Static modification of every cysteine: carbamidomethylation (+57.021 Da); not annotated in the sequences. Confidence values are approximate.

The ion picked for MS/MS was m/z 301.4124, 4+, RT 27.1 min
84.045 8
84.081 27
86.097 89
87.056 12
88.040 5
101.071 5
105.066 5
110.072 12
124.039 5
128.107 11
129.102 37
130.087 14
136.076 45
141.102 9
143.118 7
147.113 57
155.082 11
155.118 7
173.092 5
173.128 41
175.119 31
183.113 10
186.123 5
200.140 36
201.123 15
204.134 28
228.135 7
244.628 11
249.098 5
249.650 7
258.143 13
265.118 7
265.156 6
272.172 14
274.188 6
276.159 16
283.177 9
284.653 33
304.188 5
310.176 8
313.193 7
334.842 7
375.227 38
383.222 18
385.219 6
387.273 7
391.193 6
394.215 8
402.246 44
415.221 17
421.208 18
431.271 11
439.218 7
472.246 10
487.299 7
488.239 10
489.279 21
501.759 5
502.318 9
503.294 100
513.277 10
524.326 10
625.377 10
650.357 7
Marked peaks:
immonium L/I	86.097
immonium Y	136.076
a2	173.128
y1	175.119
immonium K-NH3	84.081
b2	201.123
y2	272.172
immonium H	110.072
b2-H2O	183.113
y6++	394.215
immonium Q-NH3	84.045
y5	650.357
y8+++	334.842
y4	487.299
immonium Q	101.071
y8++	501.759
Shortlist: {"SISQHYSKPR": "very high"}
PTMs: none
Formula: C52H83N17O16
Monoisotopic mass: 1201.6204 Da
Bonds covered: 6 of 9
Species: Homo sapiens
Precursor neutral mass: 1201.620 Da
Order not shown by the fragments: S1-I2, S3-Q4, S7-K8

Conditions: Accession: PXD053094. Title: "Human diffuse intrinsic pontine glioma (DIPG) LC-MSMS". The origin of the sample is Homo sapiens. The sample: material: anti-Flag immunoprecipitate from whole-cell lysate; extract: Flag affinity pull-down, SDS-PAGE gel bands. The protein sample was treated with trypsin for digestion. Precursors were fragmented using HCD; instrument: Q Exactive HF.